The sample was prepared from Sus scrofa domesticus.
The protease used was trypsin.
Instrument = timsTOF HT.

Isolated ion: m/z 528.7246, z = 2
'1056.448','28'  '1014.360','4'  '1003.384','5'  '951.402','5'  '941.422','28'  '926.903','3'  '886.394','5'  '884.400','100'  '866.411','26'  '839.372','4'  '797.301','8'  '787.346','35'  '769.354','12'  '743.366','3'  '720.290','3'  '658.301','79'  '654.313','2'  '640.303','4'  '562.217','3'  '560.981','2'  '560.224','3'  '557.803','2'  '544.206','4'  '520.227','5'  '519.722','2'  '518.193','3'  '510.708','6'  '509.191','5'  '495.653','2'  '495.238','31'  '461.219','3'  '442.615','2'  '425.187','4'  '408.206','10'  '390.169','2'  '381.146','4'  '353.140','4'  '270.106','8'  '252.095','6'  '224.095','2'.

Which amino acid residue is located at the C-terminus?
Residue: lysine (K).

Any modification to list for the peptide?
Nope.

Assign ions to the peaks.
408.21 is y(4), 495.24 is y(5) +S, 658.30 is y(6) +Y, 787.35 is y(7) +E, 884.40 is y(8) +P, 941.42 is y(9) +G, 270.11 is b(3) +DGP, 562.22 is b(5) +EY, 640.30 is y(6)-H2O, 252.10 is b(3)-H2O, 381.15 is b(4)-H2O, 544.21 is b(5)-H2O, 519.72 is parent-H2O²⁺, 1056.45 is parent

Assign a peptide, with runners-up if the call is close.
DGPEYSSSSK
Posterior probability: 99%
Close rivals: none close

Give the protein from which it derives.
Fibrinogen alpha chain (A0A8D1JIP8), residues 622 to 631; it is shared, with other genes numbering 16.